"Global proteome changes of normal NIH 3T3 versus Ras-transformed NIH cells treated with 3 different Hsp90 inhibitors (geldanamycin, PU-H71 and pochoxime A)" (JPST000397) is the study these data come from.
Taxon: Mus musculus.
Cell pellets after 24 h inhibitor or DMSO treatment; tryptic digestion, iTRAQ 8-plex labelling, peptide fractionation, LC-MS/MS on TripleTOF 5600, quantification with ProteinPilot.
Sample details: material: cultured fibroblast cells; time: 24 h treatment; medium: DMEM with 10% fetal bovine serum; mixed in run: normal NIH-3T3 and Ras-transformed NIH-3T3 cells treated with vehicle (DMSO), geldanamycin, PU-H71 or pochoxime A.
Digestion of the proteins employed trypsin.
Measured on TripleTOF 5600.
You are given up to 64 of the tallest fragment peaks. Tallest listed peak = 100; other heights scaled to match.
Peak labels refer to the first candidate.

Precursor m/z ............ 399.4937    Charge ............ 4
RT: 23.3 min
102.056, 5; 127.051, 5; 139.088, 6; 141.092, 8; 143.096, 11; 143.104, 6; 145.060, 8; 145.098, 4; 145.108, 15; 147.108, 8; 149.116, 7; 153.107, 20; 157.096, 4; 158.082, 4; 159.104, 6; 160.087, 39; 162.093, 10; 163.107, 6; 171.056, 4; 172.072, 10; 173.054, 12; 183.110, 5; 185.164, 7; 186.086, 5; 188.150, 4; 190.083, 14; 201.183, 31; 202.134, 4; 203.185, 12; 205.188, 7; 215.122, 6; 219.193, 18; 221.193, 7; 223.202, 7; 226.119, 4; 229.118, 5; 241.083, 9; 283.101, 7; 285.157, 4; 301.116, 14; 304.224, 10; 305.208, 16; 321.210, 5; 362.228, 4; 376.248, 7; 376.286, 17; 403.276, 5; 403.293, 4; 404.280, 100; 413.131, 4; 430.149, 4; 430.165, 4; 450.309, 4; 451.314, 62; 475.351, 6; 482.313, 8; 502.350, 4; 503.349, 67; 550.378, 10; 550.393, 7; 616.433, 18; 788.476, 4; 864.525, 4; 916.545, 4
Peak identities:
451.314  y1
404.280  b1
503.349  b2
616.433  b3
788.476  b5
916.545  b6
376.286  a1
475.351  a2
301.116  internal-GDQ
Candidate: (itraq8)-VVLGDQDLK(itraq8)
Estimated probability: 0.99
Mods: an iTRAQ 8-plex tag on the N-terminus and an iTRAQ 8-plex tag on K9 | Elemental formula: C57[13C]14H123N17[15N]2O21 | Theoretical neutral mass: 1593.9551 Da | Error: -5.9 ppm | Intensity explained: 39% | Protein match: Factor VII-activating protease (Habp2, Q8K0D2) | Residues: 371-379 | Species: Mus musculus | Measured neutral mass: 1593.946 Da | Residues the ladder does not order: G4-D5, D7-L8